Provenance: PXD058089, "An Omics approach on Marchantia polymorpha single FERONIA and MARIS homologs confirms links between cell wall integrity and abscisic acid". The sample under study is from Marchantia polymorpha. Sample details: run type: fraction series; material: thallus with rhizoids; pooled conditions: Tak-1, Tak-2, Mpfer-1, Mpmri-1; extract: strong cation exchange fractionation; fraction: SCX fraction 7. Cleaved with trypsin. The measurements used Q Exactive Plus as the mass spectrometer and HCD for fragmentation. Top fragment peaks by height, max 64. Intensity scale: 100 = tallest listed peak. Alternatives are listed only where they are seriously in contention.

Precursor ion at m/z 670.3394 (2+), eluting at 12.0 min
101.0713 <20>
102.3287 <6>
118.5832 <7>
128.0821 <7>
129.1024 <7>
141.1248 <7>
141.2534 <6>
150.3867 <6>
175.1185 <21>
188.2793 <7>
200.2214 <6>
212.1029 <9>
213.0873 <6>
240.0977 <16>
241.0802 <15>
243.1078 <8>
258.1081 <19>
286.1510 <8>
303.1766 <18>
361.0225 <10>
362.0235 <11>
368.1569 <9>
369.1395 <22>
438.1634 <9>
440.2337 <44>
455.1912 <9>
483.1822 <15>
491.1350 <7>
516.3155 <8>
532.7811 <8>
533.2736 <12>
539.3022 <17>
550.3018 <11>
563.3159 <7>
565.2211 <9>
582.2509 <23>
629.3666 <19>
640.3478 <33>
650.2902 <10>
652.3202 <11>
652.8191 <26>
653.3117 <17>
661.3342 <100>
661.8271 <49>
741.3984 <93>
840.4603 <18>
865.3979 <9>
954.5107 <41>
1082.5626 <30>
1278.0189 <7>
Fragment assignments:
* 175.12 = y1
* 303.18 = y2
* 440.23 = y3
* 539.30 = y4
* 640.35 = y5
* 741.40 = y6
* 840.46 = y7
* 954.51 = y8
* 1082.56 = y9
* 258.11 = b2
* 286.15 = y2-NH3
* 532.78 = y9-H2O++
* 533.27 = y9-NH3++
* 240.10 = b2-H2O
* 241.08 = b2-NH3
* 368.16 = b3-H2O
* 369.14 = b3-NH3
* 483.18 = b4-NH3
* 582.25 = b5-NH3
* 101.07 = a1
* 661.33 = p-H2O++
* 661.83 = p-NH3++
* 243.11 = internal-QN
Top hit: QEQNVTTVHQR
Confidence: very strong
Competing matches: -
PTMs: none | Molecular formula: C54H90N20O20 | Theoretical neutral mass: 1338.6640 Da | Precursor mass error: +0.2 ppm | Precursor neutral mass: 1338.664 Da | Order taken from the database: Q1-E2